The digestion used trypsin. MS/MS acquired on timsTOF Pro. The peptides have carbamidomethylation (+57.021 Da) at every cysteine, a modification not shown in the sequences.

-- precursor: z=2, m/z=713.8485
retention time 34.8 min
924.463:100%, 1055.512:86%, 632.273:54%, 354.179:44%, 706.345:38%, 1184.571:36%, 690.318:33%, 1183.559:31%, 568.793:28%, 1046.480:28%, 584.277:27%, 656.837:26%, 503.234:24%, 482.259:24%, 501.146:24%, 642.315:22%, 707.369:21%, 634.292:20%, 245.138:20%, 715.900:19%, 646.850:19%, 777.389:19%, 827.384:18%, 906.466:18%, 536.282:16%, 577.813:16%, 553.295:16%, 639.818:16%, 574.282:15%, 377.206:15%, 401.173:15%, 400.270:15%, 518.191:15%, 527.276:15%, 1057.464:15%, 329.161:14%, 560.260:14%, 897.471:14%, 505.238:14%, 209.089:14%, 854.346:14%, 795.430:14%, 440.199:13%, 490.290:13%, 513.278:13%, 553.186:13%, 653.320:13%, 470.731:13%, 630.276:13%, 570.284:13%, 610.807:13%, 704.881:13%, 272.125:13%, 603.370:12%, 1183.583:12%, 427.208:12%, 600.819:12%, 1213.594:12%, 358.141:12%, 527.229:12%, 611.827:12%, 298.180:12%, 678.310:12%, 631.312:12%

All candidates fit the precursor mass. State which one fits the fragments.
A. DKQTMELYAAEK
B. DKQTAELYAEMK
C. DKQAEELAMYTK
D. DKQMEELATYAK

D, DKQMEELATYAK. Per candidate, the matched b and y ions number 3 for A, 2 for B, 2 for C and 9 for D.

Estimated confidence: near certain, 99%
Matched peaks: 924.46 [y8]; 1055.51 [y9]; 632.27 [b5]; 354.18 [b3-H2O]; 1184.57 [y10 isotope]; 1183.56 [y10]; 1046.48 [b9]; 503.23 [b4]; 482.26 [y4]; 906.47 [y8-H2O]; 536.28 [y5-NH3]; 553.30 [y5]; 518.19 [int QMEE]; 795.43 [y7]